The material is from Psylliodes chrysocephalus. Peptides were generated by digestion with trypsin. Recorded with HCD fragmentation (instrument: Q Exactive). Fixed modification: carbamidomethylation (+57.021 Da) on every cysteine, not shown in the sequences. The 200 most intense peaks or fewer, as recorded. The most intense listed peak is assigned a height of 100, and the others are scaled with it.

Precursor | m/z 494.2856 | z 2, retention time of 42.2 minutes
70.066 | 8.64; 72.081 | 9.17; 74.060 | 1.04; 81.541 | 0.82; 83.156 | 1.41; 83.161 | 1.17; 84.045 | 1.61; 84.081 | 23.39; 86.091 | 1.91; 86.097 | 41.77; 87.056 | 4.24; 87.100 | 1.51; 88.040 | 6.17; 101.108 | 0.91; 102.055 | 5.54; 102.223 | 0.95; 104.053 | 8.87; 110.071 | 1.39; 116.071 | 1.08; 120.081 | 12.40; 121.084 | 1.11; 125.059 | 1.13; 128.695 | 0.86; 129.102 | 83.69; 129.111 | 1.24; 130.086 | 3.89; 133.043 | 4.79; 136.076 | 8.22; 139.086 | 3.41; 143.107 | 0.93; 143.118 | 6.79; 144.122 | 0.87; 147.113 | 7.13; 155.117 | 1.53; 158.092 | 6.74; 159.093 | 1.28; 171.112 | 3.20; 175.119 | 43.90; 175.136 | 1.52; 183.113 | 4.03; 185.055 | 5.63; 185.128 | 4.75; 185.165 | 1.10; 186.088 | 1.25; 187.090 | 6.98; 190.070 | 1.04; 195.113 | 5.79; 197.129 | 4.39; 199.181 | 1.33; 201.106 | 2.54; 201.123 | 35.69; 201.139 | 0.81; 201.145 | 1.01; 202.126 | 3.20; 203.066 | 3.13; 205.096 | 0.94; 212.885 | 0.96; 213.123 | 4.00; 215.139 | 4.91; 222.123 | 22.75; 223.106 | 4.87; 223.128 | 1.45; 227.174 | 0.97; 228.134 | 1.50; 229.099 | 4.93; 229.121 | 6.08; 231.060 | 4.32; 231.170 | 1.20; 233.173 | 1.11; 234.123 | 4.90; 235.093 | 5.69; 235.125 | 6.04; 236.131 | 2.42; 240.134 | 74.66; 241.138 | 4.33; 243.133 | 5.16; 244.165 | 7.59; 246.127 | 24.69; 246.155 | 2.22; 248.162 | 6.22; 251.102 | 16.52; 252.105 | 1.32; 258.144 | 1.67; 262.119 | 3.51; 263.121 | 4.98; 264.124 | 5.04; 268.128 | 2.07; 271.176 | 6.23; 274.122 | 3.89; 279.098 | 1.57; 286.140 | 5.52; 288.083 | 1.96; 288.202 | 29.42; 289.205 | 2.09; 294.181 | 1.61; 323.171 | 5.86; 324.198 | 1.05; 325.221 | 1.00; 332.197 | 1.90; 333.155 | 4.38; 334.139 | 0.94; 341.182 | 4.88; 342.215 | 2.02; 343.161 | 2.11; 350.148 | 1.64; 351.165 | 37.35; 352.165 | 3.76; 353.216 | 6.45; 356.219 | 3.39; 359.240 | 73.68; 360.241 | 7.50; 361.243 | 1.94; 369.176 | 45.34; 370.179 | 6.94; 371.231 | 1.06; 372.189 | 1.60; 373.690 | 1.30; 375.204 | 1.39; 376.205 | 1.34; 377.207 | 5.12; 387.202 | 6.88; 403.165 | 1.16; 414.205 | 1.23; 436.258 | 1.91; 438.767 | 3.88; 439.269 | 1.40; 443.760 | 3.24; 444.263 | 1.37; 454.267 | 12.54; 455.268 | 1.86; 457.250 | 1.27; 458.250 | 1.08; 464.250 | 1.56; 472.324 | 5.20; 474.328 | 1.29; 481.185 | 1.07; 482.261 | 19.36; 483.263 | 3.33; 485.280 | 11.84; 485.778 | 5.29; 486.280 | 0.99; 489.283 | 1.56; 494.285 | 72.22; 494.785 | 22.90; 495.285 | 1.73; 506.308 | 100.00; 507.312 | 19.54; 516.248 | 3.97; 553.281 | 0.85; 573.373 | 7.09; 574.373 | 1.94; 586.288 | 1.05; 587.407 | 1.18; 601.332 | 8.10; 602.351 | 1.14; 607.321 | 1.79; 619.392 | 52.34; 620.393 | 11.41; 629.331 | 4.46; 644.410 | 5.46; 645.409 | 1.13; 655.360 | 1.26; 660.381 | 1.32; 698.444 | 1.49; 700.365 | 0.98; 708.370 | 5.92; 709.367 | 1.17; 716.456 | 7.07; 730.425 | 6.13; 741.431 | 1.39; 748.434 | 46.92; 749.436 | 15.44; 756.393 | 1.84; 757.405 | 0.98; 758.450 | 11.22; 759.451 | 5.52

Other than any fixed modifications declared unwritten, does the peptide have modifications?
Yes, specifically cyclisation to pyroglutamate on the N-terminus.

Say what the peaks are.
  175.119 y1 +R
  288.202 y2 +L
  359.240 y3 +A
  506.308 y4 +F
  619.392 y5 +L
  748.434 y6 +E
  438.767 y7²⁺ +K
  240.134 b2 +[-17.0265]-QK
  369.176 b3 +E
  482.261 b4 +L
  629.331 b5 +F
  700.365 b6 +A
  158.092 y1-NH3
  271.176 y2-NH3
  342.215 y3-NH3
  489.283 y4-NH3
  730.425 y6-H2O
  222.123 b2-H2O
  223.106 b2-NH3
  351.165 b3-H2O
  464.250 b4-H2O
  84.045 a1
  341.182 a3
  454.267 a4
  601.332 a5
  485.280 prec-H2O²⁺
  494.285 prec²⁺
  185.128 int(AL)
  215.139 int(EL-CO)
  243.133 int(EL)
  258.144 int(KE)
  332.197 int(LFA)
  353.216 int(KEL-H2O)
  371.231 int(KEL)
  84.081 immonium K-NH3
  86.097 immonium L/I
  101.108 immonium K
  102.055 immonium E
  120.081 immonium F
  87.100 immonium L/I iso1
  121.084 immonium F iso1
  159.093 y1-NH3 iso1
  223.128 b2-H2O iso1
  241.138 b2 iso1
  289.205 y2 iso1
  352.165 b3-H2O iso1
  360.241 y3 iso1
  361.243 y3 iso2
  370.179 b3 iso1
  439.269 y7²⁺ iso1
  455.268 a4 iso1
  483.263 b4 iso1
  485.778 prec-H2O²⁺ iso1
  486.280 prec-H2O²⁺ iso2
  494.785 prec²⁺ iso1
  495.285 prec²⁺ iso2
  507.312 y4 iso1
  620.393 y5 iso1
  749.436 y6 iso1

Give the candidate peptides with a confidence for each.
[-17.0265]-QKELFALR
Estimated confidence: 99%